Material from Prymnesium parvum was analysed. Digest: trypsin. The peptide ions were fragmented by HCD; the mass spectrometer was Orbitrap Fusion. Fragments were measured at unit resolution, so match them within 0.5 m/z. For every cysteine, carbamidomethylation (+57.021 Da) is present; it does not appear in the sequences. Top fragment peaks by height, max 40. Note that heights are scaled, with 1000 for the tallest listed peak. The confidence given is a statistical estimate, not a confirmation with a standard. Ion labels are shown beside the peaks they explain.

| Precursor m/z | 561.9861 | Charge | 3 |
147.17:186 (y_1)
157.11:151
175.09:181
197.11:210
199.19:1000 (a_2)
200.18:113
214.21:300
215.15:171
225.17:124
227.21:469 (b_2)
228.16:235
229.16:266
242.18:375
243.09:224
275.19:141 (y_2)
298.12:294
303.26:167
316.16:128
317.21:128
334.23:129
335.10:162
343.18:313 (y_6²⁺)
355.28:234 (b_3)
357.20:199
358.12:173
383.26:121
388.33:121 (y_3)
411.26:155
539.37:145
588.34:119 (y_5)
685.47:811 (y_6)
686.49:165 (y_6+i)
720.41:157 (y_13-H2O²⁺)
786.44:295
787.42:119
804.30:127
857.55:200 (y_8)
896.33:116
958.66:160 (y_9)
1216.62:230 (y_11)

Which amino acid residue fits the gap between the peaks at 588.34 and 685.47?
Difference 97.13, in line with proline (P) (residue mass 97.05).

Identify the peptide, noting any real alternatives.
#1 ILQIEETATPAEIKK (firm, 99%)